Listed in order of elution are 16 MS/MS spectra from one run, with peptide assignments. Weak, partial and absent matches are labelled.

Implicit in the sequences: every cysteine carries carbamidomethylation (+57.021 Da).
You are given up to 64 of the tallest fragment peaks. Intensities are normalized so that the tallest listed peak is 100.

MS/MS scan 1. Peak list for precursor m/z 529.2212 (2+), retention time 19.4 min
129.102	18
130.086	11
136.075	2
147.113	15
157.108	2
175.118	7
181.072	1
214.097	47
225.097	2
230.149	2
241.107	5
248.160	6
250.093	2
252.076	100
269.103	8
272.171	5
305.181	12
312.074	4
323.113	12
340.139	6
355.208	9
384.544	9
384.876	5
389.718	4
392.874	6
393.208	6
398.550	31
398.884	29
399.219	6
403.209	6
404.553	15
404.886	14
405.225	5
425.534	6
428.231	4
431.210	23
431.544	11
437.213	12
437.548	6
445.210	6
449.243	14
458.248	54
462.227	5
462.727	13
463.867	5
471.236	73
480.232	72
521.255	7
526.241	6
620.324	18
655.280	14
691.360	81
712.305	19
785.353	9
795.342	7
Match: no reliable match
Observed mass: 1056.428 Da

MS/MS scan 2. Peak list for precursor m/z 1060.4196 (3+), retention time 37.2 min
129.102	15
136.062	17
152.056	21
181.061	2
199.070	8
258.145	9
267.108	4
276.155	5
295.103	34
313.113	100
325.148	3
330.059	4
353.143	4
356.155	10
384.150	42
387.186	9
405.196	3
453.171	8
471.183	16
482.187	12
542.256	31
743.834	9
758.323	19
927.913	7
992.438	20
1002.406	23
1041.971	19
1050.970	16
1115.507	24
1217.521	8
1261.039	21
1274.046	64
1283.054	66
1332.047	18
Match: [Gln->pyro-Glu]-QSNASS[Phospho]DVEVEEKETS[Phospho]VSKEDTDHEEK (50%) / [Gln->pyro-Glu]-QSNASS[Phospho]DVEVEEKET[Phospho]SVSKEDTDHEEK (20%) / [Gln->pyro-Glu]-QSNAS[Phospho]SDVEVEEKETS[Phospho]VSKEDTDHEEK (15%) / [Gln->pyro-Glu]-QSNAS[Phospho]SDVEVEEKET[Phospho]SVSKEDTDHEEK (5%)
Positional isomers that this scan does not fully resolve.
Organism: Homo sapiens
Observed mass: 3178.237 Da
Assignments for the first candidate:
129.102	15	y1-H2O
136.062	17	unassigned
152.056	21	unassigned
181.061	2	b2-H2O
199.070	8	b2
258.145	9	y2-H2O
267.108	4	internal-HE
276.155	5	y2
295.103	34	b3-H2O
313.113	100	b3
325.148	3	unassigned
330.059	4	unassigned
353.143	4	unassigned
356.155	10	a4
384.150	42	b4
387.186	9	y3-H2O
405.196	3	y3
453.171	8	b5-H2O
471.183	16	b5
482.187	12	unassigned
542.256	31	y4
743.834	9	y13-H3PO4^2+
758.323	19	y6
927.913	7	unassigned
992.438	20	unassigned
1002.406	23	y8
1041.971	19	unassigned
1050.970	16	y18-H3PO4^2+
1115.507	24	y19-H3PO4^2+
1217.521	8	y10
1261.039	21	unassigned
1274.046	64	unassigned
1283.054	66	unassigned
1332.047	18	unassigned

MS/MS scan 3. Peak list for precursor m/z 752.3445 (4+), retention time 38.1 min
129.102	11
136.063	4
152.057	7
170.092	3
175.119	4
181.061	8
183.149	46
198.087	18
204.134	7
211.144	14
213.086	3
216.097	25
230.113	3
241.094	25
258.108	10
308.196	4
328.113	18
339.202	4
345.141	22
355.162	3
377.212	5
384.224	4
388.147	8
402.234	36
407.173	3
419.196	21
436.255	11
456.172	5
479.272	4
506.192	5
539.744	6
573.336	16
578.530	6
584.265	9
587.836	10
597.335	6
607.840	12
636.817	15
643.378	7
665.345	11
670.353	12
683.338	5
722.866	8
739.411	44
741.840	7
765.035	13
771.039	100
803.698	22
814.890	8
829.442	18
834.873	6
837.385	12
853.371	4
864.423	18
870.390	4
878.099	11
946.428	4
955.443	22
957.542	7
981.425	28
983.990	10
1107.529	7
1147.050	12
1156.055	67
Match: no reliable match
Observed mass: 3005.349 Da

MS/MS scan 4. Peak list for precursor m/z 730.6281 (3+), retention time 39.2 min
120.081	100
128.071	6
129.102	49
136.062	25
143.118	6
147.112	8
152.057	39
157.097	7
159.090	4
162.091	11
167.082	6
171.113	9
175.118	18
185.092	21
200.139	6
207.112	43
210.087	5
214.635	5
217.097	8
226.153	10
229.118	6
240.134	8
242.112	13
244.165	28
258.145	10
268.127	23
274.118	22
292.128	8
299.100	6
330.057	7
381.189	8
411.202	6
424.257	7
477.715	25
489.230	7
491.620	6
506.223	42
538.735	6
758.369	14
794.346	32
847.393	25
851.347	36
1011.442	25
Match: unidentified
Observed mass: 2188.862 Da

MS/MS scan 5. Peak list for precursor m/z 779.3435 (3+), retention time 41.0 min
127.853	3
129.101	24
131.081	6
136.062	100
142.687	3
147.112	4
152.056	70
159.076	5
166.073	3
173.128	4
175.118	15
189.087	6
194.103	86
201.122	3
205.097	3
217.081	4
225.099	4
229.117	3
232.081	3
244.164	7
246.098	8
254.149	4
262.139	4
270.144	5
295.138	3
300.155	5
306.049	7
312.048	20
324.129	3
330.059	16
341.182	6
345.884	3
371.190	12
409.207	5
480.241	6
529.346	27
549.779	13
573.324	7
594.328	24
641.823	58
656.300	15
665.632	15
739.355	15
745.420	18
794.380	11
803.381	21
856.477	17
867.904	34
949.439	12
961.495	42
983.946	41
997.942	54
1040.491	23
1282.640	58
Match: no reliable match
Observed mass: 2335.009 Da

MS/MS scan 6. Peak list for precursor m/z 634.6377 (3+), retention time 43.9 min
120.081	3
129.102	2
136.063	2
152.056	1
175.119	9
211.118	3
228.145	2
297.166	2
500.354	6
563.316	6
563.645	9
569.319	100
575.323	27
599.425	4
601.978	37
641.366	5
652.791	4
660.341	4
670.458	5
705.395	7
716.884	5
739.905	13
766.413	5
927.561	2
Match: ARS[Phospho]QS[Phospho]REEQAVLLVR (99%)
Intensity explained: 32%
Organism: Homo sapiens
Observed mass: 1900.891 Da
Stretches of unproven order: A1-R2, S3-E7, E8-Q9, L12-V14
Assignments:
120.081	3	unassigned
129.102	2	unassigned
136.063	2	unassigned
152.056	1	unassigned
175.119	9	y1
211.118	3	b2-NH3
228.145	2	b2
297.166	2	b3-H3PO4
500.354	6	y4
563.316	6	unassigned
563.645	9	unassigned
569.319	100	unassigned
575.323	27	unassigned
599.425	4	y5
601.978	37	precursor-H3PO4^3+
641.366	5	y11-H3PO4^2+
652.791	4	b11-H3PO4^2+
660.341	4	unassigned
670.458	5	y6
705.395	7	y12-H3PO4^2+
716.884	5	unassigned
739.905	13	unassigned
766.413	5	unassigned
927.561	2	y8

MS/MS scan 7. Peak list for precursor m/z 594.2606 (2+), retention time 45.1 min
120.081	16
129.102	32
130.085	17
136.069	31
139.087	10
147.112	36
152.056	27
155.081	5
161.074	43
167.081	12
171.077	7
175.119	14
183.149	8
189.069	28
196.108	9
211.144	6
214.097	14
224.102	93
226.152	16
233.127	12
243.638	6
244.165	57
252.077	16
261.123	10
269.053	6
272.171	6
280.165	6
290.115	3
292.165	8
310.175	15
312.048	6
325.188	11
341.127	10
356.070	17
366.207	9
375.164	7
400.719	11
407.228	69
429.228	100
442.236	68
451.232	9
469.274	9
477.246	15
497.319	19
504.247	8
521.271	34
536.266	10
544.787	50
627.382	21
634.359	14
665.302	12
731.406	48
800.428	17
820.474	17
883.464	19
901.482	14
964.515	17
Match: GMTS[Phospho]PINPYK (99%)
Intensity explained: 35%
Organism: Homo sapiens
Observed mass: 1186.507 Da
Stretches of unproven order: G1-M2
Assignments:
120.081	16	unassigned
129.102	32	y1-H2O
130.085	17	y1-NH3
136.069	31	unassigned
139.087	10	unassigned
147.112	36	y1
152.056	27	unassigned
155.081	5	unassigned
161.074	43	a2
167.081	12	unassigned
171.077	7	unassigned
175.119	14	unassigned
183.149	8	unassigned
189.069	28	b2
196.108	9	unassigned
211.144	6	unassigned
214.097	14	unassigned
224.102	93	unassigned
226.152	16	unassigned
233.127	12	unassigned
243.638	6	unassigned
244.165	57	unassigned
252.077	16	unassigned
261.123	10	unassigned
269.053	6	unassigned
272.171	6	unassigned
280.165	6	unassigned
290.115	3	b3
292.165	8	y2-H2O
310.175	15	y2
312.048	6	unassigned
325.188	11	internal-PIN
341.127	10	unassigned
356.070	17	unassigned
366.207	9	y6^2+
375.164	7	internal-NPY
400.719	11	y7-H3PO4^2+
407.228	69	y3
429.228	100	unassigned
442.236	68	unassigned
451.232	9	unassigned
469.274	9	unassigned
477.246	15	unassigned
497.319	19	unassigned
504.247	8	y4-NH3
521.271	34	y4
536.266	10	unassigned
544.787	50	unassigned
627.382	21	unassigned
634.359	14	y5
665.302	12	unassigned
731.406	48	y6
800.428	17	y7-H3PO4
820.474	17	unassigned
883.464	19	unassigned
901.482	14	y8-H3PO4
964.515	17	unassigned

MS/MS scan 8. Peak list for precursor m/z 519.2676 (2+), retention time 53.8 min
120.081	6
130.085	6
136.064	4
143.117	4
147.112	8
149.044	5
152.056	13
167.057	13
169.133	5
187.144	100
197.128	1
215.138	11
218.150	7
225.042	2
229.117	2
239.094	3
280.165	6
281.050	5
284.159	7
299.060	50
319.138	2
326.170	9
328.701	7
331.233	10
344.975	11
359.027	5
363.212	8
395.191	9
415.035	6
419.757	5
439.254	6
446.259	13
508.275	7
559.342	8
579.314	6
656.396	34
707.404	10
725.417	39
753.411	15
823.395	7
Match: none found
Observed mass: 1036.521 Da

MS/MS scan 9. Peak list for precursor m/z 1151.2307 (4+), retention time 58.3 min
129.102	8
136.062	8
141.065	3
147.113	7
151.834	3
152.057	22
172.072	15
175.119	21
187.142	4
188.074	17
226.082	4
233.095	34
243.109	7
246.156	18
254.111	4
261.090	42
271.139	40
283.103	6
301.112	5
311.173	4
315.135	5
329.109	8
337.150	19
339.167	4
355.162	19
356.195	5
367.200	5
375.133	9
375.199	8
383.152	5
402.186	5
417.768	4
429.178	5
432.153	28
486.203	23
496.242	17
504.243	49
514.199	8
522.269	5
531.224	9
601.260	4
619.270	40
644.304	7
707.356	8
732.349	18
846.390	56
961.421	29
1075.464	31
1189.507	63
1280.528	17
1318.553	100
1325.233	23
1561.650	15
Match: MENGVLGNALEGVHVEEEEGEKT[Phospho]EDES[Phospho]LVENNDNIDEEAR (90%)
Intensity explained: 71%
Organism: Homo sapiens
Observed mass: 4600.894 Da
Stretches of unproven order: M1-E2, G7-V29
Assignments:
129.102	8	unassigned
136.062	8	unassigned
141.065	3	unassigned
147.113	7	unassigned
151.834	3	unassigned
152.057	22	unassigned
172.072	15	internal-NG
175.119	21	y1
187.142	4	unassigned
188.074	17	unassigned
226.082	4	unassigned
233.095	34	a2
243.109	7	internal-GNA
246.156	18	y2
254.111	4	unassigned
261.090	42	b2
271.139	40	internal-NGV
283.103	6	internal-ENG-H2O
301.112	5	internal-ENG
311.173	4	unassigned
315.135	5	unassigned
329.109	8	unassigned
337.150	19	unassigned
339.167	4	unassigned
355.162	19	unassigned
356.195	5	internal-LGNA
367.200	5	unassigned
375.133	9	b3
375.199	8	y3
383.152	5	unassigned
402.186	5	unassigned
417.768	4	unassigned
429.178	5	unassigned
432.153	28	b4
486.203	23	unassigned
496.242	17	unassigned
504.243	49	y4
514.199	8	b5-NH3
522.269	5	unassigned
531.224	9	b5
601.260	4	y5-H2O
619.270	40	y5
644.304	7	b6
707.356	8	unassigned
732.349	18	y6
846.390	56	y7
961.421	29	y8
1075.464	31	y9
1189.507	63	y10
1280.528	17	unassigned
1318.553	100	y11
1325.233	23	unassigned
1561.650	15	unassigned

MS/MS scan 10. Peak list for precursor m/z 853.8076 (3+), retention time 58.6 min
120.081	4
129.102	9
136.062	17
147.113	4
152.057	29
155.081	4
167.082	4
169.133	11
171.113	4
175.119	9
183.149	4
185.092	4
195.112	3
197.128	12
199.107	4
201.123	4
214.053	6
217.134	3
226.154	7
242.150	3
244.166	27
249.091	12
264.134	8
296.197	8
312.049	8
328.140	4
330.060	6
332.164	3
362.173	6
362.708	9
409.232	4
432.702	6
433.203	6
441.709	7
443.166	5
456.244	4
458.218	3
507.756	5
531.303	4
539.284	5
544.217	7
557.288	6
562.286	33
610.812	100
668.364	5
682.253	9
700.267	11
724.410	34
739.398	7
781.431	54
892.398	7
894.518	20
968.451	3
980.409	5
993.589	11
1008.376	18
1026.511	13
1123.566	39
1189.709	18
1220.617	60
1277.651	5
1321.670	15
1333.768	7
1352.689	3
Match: AT[Phospho]PTKAPAPVVLGSPVVLGPPVGQAR (75%) / ATPT[Phospho]KAPAPVVLGSPVVLGPPVGQAR (15%)
Positional isomers that this scan does not fully resolve.
Organism: Homo sapiens
Observed mass: 2558.401 Da
Assignments for the first candidate:
120.081	4	unassigned
129.102	9	unassigned
136.062	17	unassigned
147.113	4	unassigned
152.057	29	unassigned
155.081	4	b2-H3PO4
167.082	4	unassigned
169.133	11	unassigned
171.113	4	unassigned
175.119	9	y1
183.149	4	unassigned
185.092	4	unassigned
195.112	3	unassigned
197.128	12	unassigned
199.107	4	unassigned
201.123	4	unassigned
214.053	6	unassigned
217.134	3	unassigned
226.154	7	unassigned
242.150	3	unassigned
244.166	27	unassigned
249.091	12	unassigned
264.134	8	unassigned
296.197	8	internal-PVV
312.049	8	unassigned
328.140	4	unassigned
330.060	6	unassigned
332.164	3	unassigned
362.173	6	unassigned
362.708	9	y7^2+
409.232	4	b9-H3PO4^2+
432.702	6	unassigned
433.203	6	unassigned
441.709	7	unassigned
443.166	5	unassigned
456.244	4	unassigned
458.218	3	b9^2+
507.756	5	b10^2+
531.303	4	unassigned
539.284	5	unassigned
544.217	7	unassigned
557.288	6	b11^2+
562.286	33	unassigned
610.812	100	unassigned
668.364	5	unassigned
682.253	9	unassigned
700.267	11	unassigned
724.410	34	y7
739.398	7	unassigned
781.431	54	y8
892.398	7	unassigned
894.518	20	y9
968.451	3	unassigned
980.409	5	unassigned
993.589	11	y10
1008.376	18	unassigned
1026.511	13	unassigned
1123.566	39	unassigned
1189.709	18	y12
1220.617	60	unassigned
1277.651	5	unassigned
1321.670	15	unassigned
1333.768	7	y14
1352.689	3	b14-H2O

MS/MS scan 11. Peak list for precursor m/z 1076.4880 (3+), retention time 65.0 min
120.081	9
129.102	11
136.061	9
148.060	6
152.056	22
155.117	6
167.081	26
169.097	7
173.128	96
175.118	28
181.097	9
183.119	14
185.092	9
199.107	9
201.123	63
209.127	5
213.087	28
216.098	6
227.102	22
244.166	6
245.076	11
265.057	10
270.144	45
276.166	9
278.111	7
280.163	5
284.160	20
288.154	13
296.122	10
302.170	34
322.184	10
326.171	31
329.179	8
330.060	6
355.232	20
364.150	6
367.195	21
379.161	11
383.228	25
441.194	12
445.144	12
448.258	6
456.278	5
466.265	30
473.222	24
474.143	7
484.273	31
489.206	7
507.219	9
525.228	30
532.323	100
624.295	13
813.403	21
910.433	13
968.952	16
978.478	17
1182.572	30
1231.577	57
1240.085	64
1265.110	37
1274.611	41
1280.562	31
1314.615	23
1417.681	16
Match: TVSLT[Phospho]PSPTTQVET[Phospho]PDLVDHDNTSPLFR (65%) / TVSLTPS[Phospho]PTTQVET[Phospho]PDLVDHDNTSPLFR (10%) / TVSLT[Phospho]PSPTTQVETPDLVDHDNTS[Phospho]PLFR (5%) / anything else (20%)
Positional isomers that this scan does not fully resolve.
Observed mass: 3226.442 Da
Assignments for the first candidate:
120.081	9	imm(F)
129.102	11	unassigned
136.061	9	unassigned
148.060	6	unassigned
152.056	22	unassigned
155.117	6	unassigned
167.081	26	internal-PS-H2O
169.097	7	unassigned
173.128	96	a2
175.118	28	y1
181.097	9	internal-PT-H2O
183.119	14	unassigned
185.092	9	internal-PS
199.107	9	internal-PT
201.123	63	b2
209.127	5	unassigned
213.087	28	internal-PD
216.098	6	internal-NT
227.102	22	unassigned
244.166	6	unassigned
245.076	11	unassigned
265.057	10	unassigned
270.144	45	b3-H2O
276.166	9	unassigned
278.111	7	unassigned
280.163	5	unassigned
284.160	20	unassigned
288.154	13	b3
296.122	10	unassigned
302.170	34	unassigned
322.184	10	y2
326.171	31	internal-PDL
329.179	8	internal-TQV
330.060	6	unassigned
355.232	20	unassigned
364.150	6	unassigned
367.195	21	unassigned
379.161	11	unassigned
383.228	25	b4-H2O
441.194	12	unassigned
445.144	12	unassigned
448.258	6	unassigned
456.278	5	unassigned
466.265	30	unassigned
473.222	24	unassigned
474.143	7	unassigned
484.273	31	b5-H3PO4
489.206	7	unassigned
507.219	9	unassigned
525.228	30	unassigned
532.323	100	y4
624.295	13	unassigned
813.403	21	y14^2+
910.433	13	unassigned
968.952	16	unassigned
978.478	17	unassigned
1182.572	30	y21-H3PO4^2+
1231.577	57	unassigned
1240.085	64	unassigned
1265.110	37	unassigned
1274.611	41	b12-H2O
1280.562	31	unassigned
1314.615	23	unassigned
1417.681	16	unassigned

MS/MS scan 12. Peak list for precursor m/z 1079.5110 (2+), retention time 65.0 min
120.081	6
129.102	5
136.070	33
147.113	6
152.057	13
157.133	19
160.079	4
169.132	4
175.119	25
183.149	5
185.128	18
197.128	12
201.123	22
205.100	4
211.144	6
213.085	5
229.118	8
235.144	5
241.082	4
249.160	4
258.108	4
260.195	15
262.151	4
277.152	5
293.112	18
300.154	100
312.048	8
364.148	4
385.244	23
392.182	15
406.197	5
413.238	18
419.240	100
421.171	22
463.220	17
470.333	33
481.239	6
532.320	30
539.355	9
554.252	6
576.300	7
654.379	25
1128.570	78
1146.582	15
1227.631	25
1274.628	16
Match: AIDIYEQVGTNAMDS[Phospho]PLLK (99%)
Intensity explained: 61%
Organism: Homo sapiens
Observed mass: 2157.007 Da
Stretches of unproven order: A1-I2, E6-S15, P16-L17
Assignments:
120.081	6	unassigned
129.102	5	y1-H2O
136.070	33	unassigned
147.113	6	y1
152.057	13	unassigned
157.133	19	a2
160.079	4	unassigned
169.132	4	unassigned
175.119	25	unassigned
183.149	5	internal-PL-CO
185.128	18	b2
197.128	12	unassigned
201.123	22	internal-ID-CO
205.100	4	unassigned
211.144	6	internal-PL
213.085	5	unassigned
229.118	8	internal-ID
235.144	5	unassigned
241.082	4	unassigned
249.160	4	internal-IY-CO
258.108	4	internal-EQ
260.195	15	y2
262.151	4	unassigned
277.152	5	internal-IY
293.112	18	internal-YE
300.154	100	b3
312.048	8	unassigned
364.148	4	unassigned
385.244	23	a4
392.182	15	internal-DIY
406.197	5	internal-IYE
413.238	18	b4
419.240	100	unassigned
421.171	22	internal-YEQ
463.220	17	unassigned
470.333	33	y4
481.239	6	unassigned
532.320	30	unassigned
539.355	9	y5-H3PO4
554.252	6	unassigned
576.300	7	b5
654.379	25	y6-H3PO4
1128.570	78	y11-H3PO4
1146.582	15	unassigned
1227.631	25	y12-H3PO4
1274.628	16	unassigned

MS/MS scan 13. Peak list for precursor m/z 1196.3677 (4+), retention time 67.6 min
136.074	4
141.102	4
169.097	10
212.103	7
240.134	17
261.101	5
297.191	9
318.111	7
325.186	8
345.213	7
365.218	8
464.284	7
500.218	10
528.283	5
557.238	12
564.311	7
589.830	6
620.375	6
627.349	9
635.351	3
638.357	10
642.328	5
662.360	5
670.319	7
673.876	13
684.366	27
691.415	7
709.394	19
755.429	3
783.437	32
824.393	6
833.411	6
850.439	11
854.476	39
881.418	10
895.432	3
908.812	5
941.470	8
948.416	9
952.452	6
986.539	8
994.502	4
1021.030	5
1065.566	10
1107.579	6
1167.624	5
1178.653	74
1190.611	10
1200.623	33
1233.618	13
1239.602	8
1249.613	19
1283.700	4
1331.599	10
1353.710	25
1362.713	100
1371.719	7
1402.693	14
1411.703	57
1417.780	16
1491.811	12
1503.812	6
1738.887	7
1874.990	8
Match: unassigned
Observed mass: 4781.442 Da

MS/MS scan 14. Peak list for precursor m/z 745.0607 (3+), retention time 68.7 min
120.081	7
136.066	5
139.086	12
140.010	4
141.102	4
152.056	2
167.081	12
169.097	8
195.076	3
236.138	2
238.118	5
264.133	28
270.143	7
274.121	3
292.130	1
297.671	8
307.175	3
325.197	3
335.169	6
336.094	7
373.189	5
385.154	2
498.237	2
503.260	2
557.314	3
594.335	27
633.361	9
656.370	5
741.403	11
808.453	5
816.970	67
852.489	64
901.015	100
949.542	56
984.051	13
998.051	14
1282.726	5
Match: unidentified
Observed mass: 2232.160 Da

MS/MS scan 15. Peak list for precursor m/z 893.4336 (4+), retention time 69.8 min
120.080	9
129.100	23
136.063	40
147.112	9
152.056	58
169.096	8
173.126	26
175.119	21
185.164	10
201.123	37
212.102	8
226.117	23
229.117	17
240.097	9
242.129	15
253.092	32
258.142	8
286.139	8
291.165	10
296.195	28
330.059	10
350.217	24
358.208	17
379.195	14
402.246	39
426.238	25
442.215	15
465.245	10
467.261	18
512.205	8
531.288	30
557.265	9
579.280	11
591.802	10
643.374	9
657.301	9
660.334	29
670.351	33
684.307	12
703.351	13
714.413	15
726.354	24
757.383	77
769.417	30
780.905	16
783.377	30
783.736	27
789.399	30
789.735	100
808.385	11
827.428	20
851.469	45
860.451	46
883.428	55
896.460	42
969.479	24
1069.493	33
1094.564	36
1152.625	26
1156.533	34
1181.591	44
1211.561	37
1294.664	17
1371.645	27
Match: LSLSPALQDALHTFPQLQVEQSGEGS[Phospho]PEEGAVR (90%)
Intensity explained: 30%
Organism: Homo sapiens
Observed mass: 3569.705 Da
Stretches of unproven order: L1-S2, L3-Q16, L17-S26, G30-V32
Assignments:
120.080	9	imm(F)
129.100	23	unassigned
136.063	40	unassigned
147.112	9	unassigned
152.056	58	unassigned
169.096	8	unassigned
173.126	26	a2
175.119	21	y1
185.164	10	unassigned
201.123	37	b2
212.102	8	unassigned
226.117	23	unassigned
229.117	17	unassigned
240.097	9	unassigned
242.129	15	unassigned
253.092	32	unassigned
258.142	8	unassigned
286.139	8	unassigned
291.165	10	unassigned
296.195	28	b3-H2O
330.059	10	unassigned
350.217	24	unassigned
358.208	17	unassigned
379.195	14	y7^2+
402.246	39	y4
426.238	25	unassigned
442.215	15	y9-H3PO4^2+
465.245	10	unassigned
467.261	18	internal-PQLQ
512.205	8	unassigned
531.288	30	y5
557.265	9	unassigned
579.280	11	unassigned
591.802	10	unassigned
643.374	9	unassigned
657.301	9	unassigned
660.334	29	y6
670.351	33	unassigned
684.307	12	unassigned
703.351	13	unassigned
714.413	15	unassigned
726.354	24	unassigned
757.383	77	y7
769.417	30	unassigned
780.905	16	unassigned
783.377	30	unassigned
783.736	27	unassigned
789.399	30	unassigned
789.735	100	unassigned
808.385	11	unassigned
827.428	20	unassigned
851.469	45	unassigned
860.451	46	b16^2+
883.428	55	y9-H3PO4
896.460	42	unassigned
969.479	24	unassigned
1069.493	33	y11-H3PO4
1094.564	36	unassigned
1152.625	26	unassigned
1156.533	34	unassigned
1181.591	44	unassigned
1211.561	37	unassigned
1294.664	17	unassigned
1371.645	27	unassigned

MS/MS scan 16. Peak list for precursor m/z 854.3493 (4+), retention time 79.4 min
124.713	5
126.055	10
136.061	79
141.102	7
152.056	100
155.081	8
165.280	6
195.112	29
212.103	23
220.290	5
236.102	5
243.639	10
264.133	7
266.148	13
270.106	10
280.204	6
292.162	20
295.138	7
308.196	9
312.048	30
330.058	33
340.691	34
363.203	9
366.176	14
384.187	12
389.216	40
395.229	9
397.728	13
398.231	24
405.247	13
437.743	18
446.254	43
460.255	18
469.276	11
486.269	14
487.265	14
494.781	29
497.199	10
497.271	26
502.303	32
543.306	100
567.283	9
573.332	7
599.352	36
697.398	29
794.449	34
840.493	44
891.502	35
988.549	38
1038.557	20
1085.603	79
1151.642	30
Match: not identified
Observed mass: 3413.368 Da

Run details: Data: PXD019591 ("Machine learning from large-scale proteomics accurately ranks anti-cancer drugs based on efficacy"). The sample was sourced from Homo sapiens. Digestion protease: trypsin. Tandem mass spectra were obtained on Q Exactive Plus.